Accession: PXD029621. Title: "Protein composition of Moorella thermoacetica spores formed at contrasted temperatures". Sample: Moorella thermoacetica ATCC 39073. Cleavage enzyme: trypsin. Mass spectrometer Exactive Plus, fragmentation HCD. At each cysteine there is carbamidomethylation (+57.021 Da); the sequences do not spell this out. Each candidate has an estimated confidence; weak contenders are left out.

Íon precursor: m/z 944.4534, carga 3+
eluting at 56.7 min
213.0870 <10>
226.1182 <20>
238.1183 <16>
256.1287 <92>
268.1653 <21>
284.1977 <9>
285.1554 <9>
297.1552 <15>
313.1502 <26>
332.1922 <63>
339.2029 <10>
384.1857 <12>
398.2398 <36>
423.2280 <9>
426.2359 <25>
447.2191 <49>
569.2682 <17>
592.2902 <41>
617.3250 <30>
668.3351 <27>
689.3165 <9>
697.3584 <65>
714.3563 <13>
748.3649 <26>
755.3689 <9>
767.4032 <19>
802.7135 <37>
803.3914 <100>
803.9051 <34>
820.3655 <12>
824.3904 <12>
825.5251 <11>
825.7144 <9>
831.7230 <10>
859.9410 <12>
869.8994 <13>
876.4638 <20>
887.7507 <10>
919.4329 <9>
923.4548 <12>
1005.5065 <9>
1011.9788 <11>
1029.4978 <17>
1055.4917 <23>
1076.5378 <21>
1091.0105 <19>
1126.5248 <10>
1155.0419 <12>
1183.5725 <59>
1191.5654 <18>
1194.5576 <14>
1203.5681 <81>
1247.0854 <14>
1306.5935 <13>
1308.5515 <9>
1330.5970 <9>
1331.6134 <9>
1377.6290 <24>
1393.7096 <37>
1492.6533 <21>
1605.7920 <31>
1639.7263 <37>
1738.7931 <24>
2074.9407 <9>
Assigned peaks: y3 (332.1922), y4 (447.2191), y6 (617.3250), y7 (748.3649), y8 (876.4638), y9 (1005.5065), y10 (1076.5378), y11 (1191.5654), y12 (1306.5935), y13 (1377.6290), y13^2 (689.3165), y14 (1492.6533), y15 (1639.7263), y15^2 (820.3655), y16 (1738.7931), y16^2 (869.8994), y17^2 (919.4329), y19^2 (1011.9788), y20^2 (1055.4917), y21^2 (1091.0105), y22^2 (1126.5248), y23^2 (1155.0419), y24^2 (1203.5681), y25^2 (1247.0854), y27^3 (887.7507), b3 (268.1653), b4 (339.2029), b5 (426.2359), y24-H2O^2 (1194.5576), a5 (398.2398), PGA internal (226.1182), PAS-H2O internal (238.1183), PAS internal (256.1287), GQV internal (285.1554), PGAA internal (297.1552), ASPG internal (313.1502), PGAAS internal (384.1857)
Best match: GLPASPGAASGQVVFDADDAEKMGLDGQK 99%
Formula: C120H191N33O44S; Theoretical neutral mass: 2830.3443 Da; Precursor mass error: -2.1 ppm; Bonds covered: 23 of 28; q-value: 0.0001; Order not fixed by the main ion series: G1-L2, G11-Q12, G24-L25, G27-K29